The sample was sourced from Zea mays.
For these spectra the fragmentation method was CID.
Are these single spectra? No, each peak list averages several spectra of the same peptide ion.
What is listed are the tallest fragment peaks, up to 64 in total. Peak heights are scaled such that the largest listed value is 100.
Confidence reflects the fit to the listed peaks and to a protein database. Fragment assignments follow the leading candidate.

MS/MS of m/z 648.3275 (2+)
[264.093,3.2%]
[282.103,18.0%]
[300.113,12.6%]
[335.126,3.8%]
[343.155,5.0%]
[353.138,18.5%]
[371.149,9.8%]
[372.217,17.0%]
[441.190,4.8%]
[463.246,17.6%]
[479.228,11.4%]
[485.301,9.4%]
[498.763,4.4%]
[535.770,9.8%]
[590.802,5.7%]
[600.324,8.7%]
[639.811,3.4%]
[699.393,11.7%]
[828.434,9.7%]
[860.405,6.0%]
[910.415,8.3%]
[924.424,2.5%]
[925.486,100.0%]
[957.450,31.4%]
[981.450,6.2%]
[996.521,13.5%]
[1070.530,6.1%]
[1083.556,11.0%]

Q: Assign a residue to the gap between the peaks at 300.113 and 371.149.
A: Difference 71.036, in line with alanine (A) (residue mass 71.037).

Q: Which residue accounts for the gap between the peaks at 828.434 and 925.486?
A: That is a gap of 97.052, so it matches proline (P) (residue mass 97.053).

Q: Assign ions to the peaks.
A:
925.486 → y9
353.138 → b4-H2O
282.103 → b3-H2O
463.246 → y9²⁺
372.217 → y4
996.521 → y10
300.113 → b3
699.393 → y7
1083.556 → y11
371.149 → b4
828.434 → y8
485.301 → y5
600.324 → y6
590.802 → y12²⁺
343.155 → a4
441.190 → PEVD internal
498.763 → y10²⁺
639.811 → parent-NH3²⁺
924.424 → b9

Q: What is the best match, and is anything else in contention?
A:
1. DPSAPEVDLPGAK (prob. 0.99)

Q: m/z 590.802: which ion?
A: Peak m/z 590.802 -> y12²⁺: the last 12 residues (PSAPEVDLPGAK), charge 2+.